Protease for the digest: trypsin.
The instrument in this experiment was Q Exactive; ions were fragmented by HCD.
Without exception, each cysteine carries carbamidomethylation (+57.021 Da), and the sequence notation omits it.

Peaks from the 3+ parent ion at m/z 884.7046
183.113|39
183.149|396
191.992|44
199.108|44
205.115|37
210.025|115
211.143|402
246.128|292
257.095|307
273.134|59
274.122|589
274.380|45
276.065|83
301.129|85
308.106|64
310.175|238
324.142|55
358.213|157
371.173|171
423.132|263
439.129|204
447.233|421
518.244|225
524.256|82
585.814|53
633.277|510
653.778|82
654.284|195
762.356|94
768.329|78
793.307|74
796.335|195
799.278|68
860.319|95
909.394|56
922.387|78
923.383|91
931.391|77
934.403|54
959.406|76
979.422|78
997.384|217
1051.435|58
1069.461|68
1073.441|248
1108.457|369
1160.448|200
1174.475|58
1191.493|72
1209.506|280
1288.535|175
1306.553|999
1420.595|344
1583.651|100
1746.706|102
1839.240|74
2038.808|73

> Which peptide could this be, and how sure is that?
ICPLFCDYYNPTGECEWHYK
Reliability: very strong

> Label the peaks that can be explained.
y10 1306.553
b2 274.122
y3 447.233
internal PL 211.143
internal PL-CO 183.149
y8 1108.457
y11 1420.595
a2 246.128
y9 1209.506
internal FCD 423.132
y2 310.175
internal CPLF 518.244
internal CDY 439.129
internal PLFCDY 796.335
y10-H2O 1288.535
b3 371.173
internal PLF 358.213
y13 1746.706
y12 1583.651
y5 762.356
y6 M+1 923.383
internal HY 301.129
internal CD 276.065
y10++ 653.778
y6 922.387
y14++ 931.391
y9-H2O 1191.493
b8 1069.461
internal FC 308.106
internal HY-CO 273.134
y7 1051.435
internal PT 199.108

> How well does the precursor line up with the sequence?
The calculated m/z equals 884.7046; accordingly, the error equals 0.0 ppm.